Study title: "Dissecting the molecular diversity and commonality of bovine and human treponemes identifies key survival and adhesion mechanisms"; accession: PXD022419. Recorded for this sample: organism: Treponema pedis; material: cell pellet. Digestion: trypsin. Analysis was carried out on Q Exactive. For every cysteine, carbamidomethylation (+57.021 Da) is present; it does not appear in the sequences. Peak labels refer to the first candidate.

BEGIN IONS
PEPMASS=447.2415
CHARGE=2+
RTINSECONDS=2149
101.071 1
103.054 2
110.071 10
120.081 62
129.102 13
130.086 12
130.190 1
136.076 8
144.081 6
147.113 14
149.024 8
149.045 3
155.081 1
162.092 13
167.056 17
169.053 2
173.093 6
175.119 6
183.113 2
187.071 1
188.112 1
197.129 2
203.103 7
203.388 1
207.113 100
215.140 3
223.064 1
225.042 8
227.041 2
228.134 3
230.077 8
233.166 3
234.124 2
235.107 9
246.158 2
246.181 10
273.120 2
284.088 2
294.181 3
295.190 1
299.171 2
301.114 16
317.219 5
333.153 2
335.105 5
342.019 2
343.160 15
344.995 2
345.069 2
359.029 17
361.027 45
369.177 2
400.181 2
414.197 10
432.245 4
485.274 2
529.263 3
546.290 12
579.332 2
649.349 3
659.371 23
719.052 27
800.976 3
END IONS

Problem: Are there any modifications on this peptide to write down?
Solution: Negative.

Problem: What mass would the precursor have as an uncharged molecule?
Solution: The calculation (m/z − 1.00728) × 2 returns 892.468 Da.

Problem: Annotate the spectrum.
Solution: 147.113 [y1+ +K]; 246.181 [y2+ +V]; 317.219 [y3+ +A]; 432.245 [y4+ +D]; 546.290 [y5+ +N]; 659.371 [y6+ +L]; 235.107 [b2+ +SF]; 129.102 [y1-H2O+]; 130.086 [y1-NH3+]; 529.263 [y5-NH3+]; 207.113 [a2+]; 187.071 [int. DA]; 228.134 [int. LN]; 230.077 [int. ND]; 301.114 [int. NDA]; 343.160 [int. LND]; 400.181 [int. NDAV]; 414.197 [int. LNDA]; 120.081 [imm F]

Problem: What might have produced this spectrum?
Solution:
* SFLNDAVK (99%)